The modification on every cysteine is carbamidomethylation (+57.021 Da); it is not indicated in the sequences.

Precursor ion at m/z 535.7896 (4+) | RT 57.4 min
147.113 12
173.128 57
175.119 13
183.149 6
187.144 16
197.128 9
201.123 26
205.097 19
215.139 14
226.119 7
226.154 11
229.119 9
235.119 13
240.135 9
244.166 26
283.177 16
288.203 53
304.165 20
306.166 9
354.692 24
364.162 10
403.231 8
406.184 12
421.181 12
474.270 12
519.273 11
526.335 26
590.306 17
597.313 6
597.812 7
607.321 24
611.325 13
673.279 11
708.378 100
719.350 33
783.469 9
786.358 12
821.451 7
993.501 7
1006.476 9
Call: ITVNKKDVEEYIPHADLR
Conf.: good
Elemental formula: C95H154N26O30; Theoretical neutral mass: 2139.1324 Da; Error: -1.5 ppm; Matched intensity: 39%; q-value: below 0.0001; Organism: Streptococcus mutans; Neutral mass: 2139.129 Da
Peak assignments:
ion	m/z
y(1)	175.119
y(2)	288.203
y(3)	403.231
y(4)	474.270
y(5)	611.325
y(5)(2+)	306.166
y(6)	708.378
y(6)(2+)	354.692
b(2)	215.139
b(2)-H2O	197.128
a(2)	187.144
int. PHAD	421.181

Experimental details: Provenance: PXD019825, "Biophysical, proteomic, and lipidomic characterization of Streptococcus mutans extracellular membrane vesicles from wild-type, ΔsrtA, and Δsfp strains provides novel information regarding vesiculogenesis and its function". The sample was obtained from Streptococcus mutans serotype C. The sample: material: cytoplasmic membrane; medium: Terleckyj defined medium; genotype: wild type. enzyme=trypsin. Instrument used: Q Exactive HF.